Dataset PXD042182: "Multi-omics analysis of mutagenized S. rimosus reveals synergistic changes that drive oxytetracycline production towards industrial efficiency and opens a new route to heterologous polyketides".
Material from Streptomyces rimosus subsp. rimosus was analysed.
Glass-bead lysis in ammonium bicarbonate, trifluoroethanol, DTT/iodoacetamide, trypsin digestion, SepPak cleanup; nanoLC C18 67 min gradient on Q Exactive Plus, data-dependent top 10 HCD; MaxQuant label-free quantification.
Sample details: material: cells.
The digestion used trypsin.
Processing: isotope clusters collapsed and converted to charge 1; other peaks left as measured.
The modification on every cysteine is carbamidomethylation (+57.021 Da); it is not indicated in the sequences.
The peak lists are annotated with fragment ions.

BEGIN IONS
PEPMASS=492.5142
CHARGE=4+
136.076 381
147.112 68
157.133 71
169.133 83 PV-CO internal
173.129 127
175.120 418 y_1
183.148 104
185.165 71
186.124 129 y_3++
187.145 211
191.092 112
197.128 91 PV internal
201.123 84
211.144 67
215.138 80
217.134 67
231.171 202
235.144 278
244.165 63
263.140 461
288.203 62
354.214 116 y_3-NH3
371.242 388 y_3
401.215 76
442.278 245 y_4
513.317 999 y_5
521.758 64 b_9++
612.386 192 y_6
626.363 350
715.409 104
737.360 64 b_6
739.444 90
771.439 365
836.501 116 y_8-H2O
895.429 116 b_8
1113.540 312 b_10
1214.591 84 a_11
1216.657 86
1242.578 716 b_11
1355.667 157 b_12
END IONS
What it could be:
#1 KDEVQHGTFAELVAAPVR (prob. 0.99)
Mods: none
Formula: C87H139N25O27
Precursor error: +0.2 ppm
Explained intensity: 55%
From protein: Zinc-type alcohol dehydrogenase-like protein (SRIMR7_07040, A0ABY3YWW4)
Position in protein: 93-110
Protein's organism: Streptomyces rimosus
Stretches of unproven order: K1-H6, G7-T8, P16-V17